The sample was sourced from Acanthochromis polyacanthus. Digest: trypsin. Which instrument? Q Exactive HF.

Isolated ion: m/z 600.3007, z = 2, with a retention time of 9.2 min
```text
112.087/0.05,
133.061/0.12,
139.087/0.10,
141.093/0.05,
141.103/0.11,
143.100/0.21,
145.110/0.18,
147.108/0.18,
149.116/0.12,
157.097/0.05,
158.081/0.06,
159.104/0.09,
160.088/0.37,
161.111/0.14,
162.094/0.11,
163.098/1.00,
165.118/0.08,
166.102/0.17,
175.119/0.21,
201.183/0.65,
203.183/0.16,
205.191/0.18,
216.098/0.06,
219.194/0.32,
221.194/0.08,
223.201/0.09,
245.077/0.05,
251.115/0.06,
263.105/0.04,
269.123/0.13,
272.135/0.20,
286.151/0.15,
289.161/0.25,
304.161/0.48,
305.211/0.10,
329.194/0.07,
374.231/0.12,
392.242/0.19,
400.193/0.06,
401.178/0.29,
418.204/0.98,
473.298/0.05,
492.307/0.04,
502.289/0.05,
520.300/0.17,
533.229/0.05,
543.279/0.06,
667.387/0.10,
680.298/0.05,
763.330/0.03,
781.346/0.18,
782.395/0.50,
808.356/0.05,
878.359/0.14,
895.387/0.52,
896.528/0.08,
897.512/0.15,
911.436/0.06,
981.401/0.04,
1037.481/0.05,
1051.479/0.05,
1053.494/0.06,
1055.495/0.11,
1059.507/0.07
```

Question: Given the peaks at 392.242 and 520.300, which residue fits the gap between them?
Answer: The two peaks differ by 128.058; this matches glutamine (Q), residue mass 128.059.

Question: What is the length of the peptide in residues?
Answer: Length: 7 residues.

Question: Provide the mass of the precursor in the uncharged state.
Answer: It comes to 1198.587 Da, via (m/z − 1.00728) × 2.

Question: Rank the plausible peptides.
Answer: (itraq8)-SQFDERN
How sure: confident
Other candidates: none in contention

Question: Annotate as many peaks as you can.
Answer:
- 112.087: imm(R-NH3)
- 133.061: y1
- 272.135: y2-NH3
- 289.161: y2
- 305.211: intact tag
- 392.242: b1
- 400.193: y3-H2O
- 401.178: y3-NH3
- 418.204: y3
- 492.307: a2
- 502.289: b2-H2O
- 520.300: b2
- 533.229: y4
- 680.298: y5
- 782.395: b4
- 808.356: y6
- 911.436: b5

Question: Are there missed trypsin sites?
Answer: No cut occurred after R6, so the count is 1.

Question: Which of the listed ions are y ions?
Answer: y1, y2, y3, y4, y5 and y6.

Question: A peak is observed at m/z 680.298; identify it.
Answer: Identity of m/z 680.298: y5 - the last 5 residues (FDERN), charge 1+.